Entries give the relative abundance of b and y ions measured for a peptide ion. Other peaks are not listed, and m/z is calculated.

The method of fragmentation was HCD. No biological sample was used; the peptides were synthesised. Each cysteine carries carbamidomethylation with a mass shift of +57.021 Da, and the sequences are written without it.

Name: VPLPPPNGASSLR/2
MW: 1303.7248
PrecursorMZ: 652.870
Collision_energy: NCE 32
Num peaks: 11
175.119 8 y1
197.128 24 b2
310.213 6 b3
401.214 8 y8^2
407.265 4 b4
449.741 52 y9^2
498.267 100 y10^2
801.421 16 y8
898.474 28 y9
995.527 49 y10
1108.611 11 y11

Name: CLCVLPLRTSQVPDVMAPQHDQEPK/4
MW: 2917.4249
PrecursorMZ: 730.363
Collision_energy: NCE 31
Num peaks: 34
147.113 30 y1
187.108 8 y3^2
244.166 65 y2
274.122 65 b2
434.153 56 b3
441.209 6 y7^2
489.736 68 y8^2
497.901 5 y13^3
501.267 20 y4
525.254 25 y9^2
533.221 21 b4
557.299 9 b9^2
590.774 6 y10^2
616.294 16 y5
640.309 15 y11^2
646.305 15 b5
688.337 7 y18^3
746.348 33 y13^2
753.353 25 y6
758.383 29 y20^3
768.387 7 b20^3
796.078 22 y21^3
820.418 7 b14^2
829.100 13 y22^3
856.442 7 b7
881.411 9 y7
882.444 30 y23^3
892.429 6 b23^3
978.464 100 y8
1049.501 31 y9
1137.071 12 y20^2
1180.542 17 y10
1427.750 11 b12
1491.690 13 y13

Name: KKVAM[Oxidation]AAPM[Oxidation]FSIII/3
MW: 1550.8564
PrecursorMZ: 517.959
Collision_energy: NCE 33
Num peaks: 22
129.102 8 b2^2
132.102 100 y1
245.186 60 y2
257.197 3 b2
323.191 3 b6^2
356.266 3 b3
358.710 13 b7^2
407.236 13 b8^2
427.303 3 b4
480.754 78 b9^2
554.288 42 b10^2
574.338 3 b5
597.804 86 b11^2
654.346 30 b12^2
710.888 5 b13^2
716.412 25 b7
813.465 2 b8
836.459 1 y7
960.501 8 b9
1107.569 3 b10
1194.601 5 b11
1307.685 3 b12

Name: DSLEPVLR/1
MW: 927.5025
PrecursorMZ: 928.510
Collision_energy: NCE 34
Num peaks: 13
175.119 45 y1
203.066 4 b2
288.203 6 y2
316.150 6 b3
387.271 1 y3
445.193 13 b4
484.324 100 y4
542.246 7 b5
613.367 2 y5
641.314 5 b6
726.451 3 y6
754.398 2 b7
813.483 91 y7

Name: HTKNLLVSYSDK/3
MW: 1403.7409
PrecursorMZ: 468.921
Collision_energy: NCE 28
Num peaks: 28
147.113 11 y1
239.114 5 b2
241.130 1 b4^2
262.140 8 y2
297.672 17 b5^2
300.137 2 y5^2
349.172 17 y3
349.671 5 y6^2
354.214 31 b6^2
367.209 3 b3
403.748 10 b7^2
406.213 2 y7^2
447.264 3 b8^2
462.755 1 y8^2
481.252 5 b4
512.235 18 y4
583.824 1 y10^2
594.336 17 b5
599.267 85 y5
629.825 4 b11^2
634.348 5 y11^2
698.336 100 y6
707.420 11 b6
806.488 2 b7
811.420 13 y7
893.520 1 b8
924.504 2 y8
1038.547 1 y9

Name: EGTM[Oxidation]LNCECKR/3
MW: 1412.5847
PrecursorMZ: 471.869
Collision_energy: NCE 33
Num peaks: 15
175.119 23 y1
187.071 3 b2
232.126 17 y3^2
303.214 10 y2
376.663 47 y5^2
433.684 87 y6^2
463.245 33 y3
490.226 100 y7^2
563.744 39 y8^2
592.287 24 y4
614.268 5 y9^2
642.778 9 y10^2
752.318 33 y5
866.361 24 y6
979.445 11 y7

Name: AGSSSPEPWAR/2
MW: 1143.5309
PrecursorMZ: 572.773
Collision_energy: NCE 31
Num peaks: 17
129.066 9 b2
175.119 7 y1
216.098 13 b3
246.156 3 y2
303.130 2 b4
378.195 20 y6^2
390.162 5 b5
421.711 8 y7^2
432.235 2 y3
529.288 34 y4
537.254 3 y10^2
658.331 5 y5
755.383 100 y6
842.416 24 y7
929.448 11 y8
1016.480 2 y9
1073.501 2 y10

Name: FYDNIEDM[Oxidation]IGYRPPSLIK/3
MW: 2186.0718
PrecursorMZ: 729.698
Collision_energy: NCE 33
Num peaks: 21
147.113 92 y1
260.197 73 y2
311.139 52 b2
373.281 11 y3
426.166 32 b3
460.313 9 y4
515.806 8 y9^2
540.209 8 b4
645.866 23 y11^2
654.419 37 y6
703.379 50 y12^2
767.900 81 y13^2
810.520 21 y7
824.442 27 y14^2
881.464 10 y15^2
938.977 48 y16^2
1020.509 22 y17^2
1020.990 41 b17^2
1030.604 100 y9
1143.688 28 y10
1405.751 13 y12

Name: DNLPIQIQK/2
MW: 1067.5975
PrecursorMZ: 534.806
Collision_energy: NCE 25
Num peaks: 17
147.113 5 y1
230.077 82 b2
275.171 3 y2
343.161 15 b3
363.729 13 y6^2
388.255 4 y3
420.271 10 y7^2
440.214 1 b4
477.293 1 y8^2
516.314 5 y4
553.298 1 b5
629.398 6 y5
681.357 1 b6
726.451 100 y6
794.441 1 b7
839.535 7 y7
922.499 1 b8

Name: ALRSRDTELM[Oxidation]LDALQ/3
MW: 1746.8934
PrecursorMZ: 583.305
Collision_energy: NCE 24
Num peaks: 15
147.076 13 y1
185.128 1 b2
260.160 2 y2
341.230 1 b3
350.198 1 b6^2
465.244 1 b8^2
521.786 1 b9^2
559.309 1 y5
595.303 8 b10^2
651.845 2 b11^2
699.390 1 b6
709.359 23 b12^2
744.877 88 b13^2
800.437 1 b7
801.419 100 b14^2

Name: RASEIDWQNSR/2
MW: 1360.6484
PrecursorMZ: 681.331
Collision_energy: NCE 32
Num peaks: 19
175.119 11 y1
228.146 1 b2
262.151 3 y2
315.178 1 b3
376.194 2 y3
444.220 10 b4
504.252 2 y4
557.304 6 b5
672.331 100 b6
690.332 78 y5
805.359 7 y6
858.410 8 b7
918.443 8 y7
986.469 8 b8
1047.485 2 y8
1100.512 4 b9
1134.517 7 y9
1187.544 2 b10
1205.555 12 y10

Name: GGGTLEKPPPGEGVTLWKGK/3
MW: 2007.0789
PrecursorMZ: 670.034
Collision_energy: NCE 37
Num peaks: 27
115.050 32 b2
147.113 29 y1
172.072 29 b3
204.134 73 y2
273.119 54 b4
332.229 100 y3
366.724 12 y6^2
386.203 13 b5
419.227 13 b9^2
518.309 94 y4
586.327 34 y11^2
589.296 9 b13^2
631.393 48 y5
634.854 91 y12^2
643.341 17 b7
683.380 93 y13^2
732.440 81 y6
740.394 27 b8
747.427 10 y14^2
831.509 12 y7
888.530 38 y8
1017.573 9 y9
1074.594 28 y10
1171.647 59 y11
1177.585 21 b13
1268.700 32 y12
1365.753 26 y13